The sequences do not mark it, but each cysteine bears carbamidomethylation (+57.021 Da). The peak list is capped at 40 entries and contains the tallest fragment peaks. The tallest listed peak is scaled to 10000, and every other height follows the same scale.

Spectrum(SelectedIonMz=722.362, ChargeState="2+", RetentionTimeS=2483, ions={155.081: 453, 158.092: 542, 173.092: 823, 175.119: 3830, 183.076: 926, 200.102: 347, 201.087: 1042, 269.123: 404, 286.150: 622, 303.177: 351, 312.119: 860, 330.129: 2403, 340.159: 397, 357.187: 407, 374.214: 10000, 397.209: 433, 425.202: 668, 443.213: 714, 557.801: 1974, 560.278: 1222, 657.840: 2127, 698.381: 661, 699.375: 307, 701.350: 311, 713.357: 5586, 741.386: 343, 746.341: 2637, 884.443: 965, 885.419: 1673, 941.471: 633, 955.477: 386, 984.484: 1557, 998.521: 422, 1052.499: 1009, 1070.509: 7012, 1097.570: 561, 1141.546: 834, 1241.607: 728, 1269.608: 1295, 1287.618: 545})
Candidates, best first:
#1 EAEIVRGEADAQR (0.99)
Modified residues: none; Formula: C58H98N20O23; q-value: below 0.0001; Protein: Protein HflC (hflC, Q5LTT2); Position in protein: 224-236; Protein's organism: Ruegeria pomeroyi; Measured neutral mass: 1442.709 Da
Peaks accounted for:
y1-NH3+: 158.092
a2+: 173.092
y1+: 175.119
b2-H2O+: 183.076
int(AQ): 200.102
b2+: 201.087
y2-NH3+: 286.150
y2+: 303.177
b3-H2O+: 312.119
b3+: 330.129
y3-NH3+: 357.187
y3+: 374.214
b4-H2O+: 425.202
b4+: 443.213
y10++: 557.801
y5+: 560.278
y12++: 657.840
b6+: 698.381
precursor-H2O++: 713.357
y7+: 746.341
b8+: 884.443
y8-NH3+: 885.419
b9+: 955.477
y9-NH3+: 984.484
b10-H2O+: 1052.499
b10+: 1070.509
y10-NH3+: 1097.570
b11+: 1141.546
a12+: 1241.607
b12+: 1269.608

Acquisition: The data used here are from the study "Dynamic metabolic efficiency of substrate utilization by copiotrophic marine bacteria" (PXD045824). Organisms in this study: Alteromonas macleodii and Ruegeria pomeroyi DSS-3. Experimental condition: strain: DSS-3; material: cells; medium: acetate. Proteins were subjected to digestion with trypsin. Analysis was carried out on Orbitrap Fusion.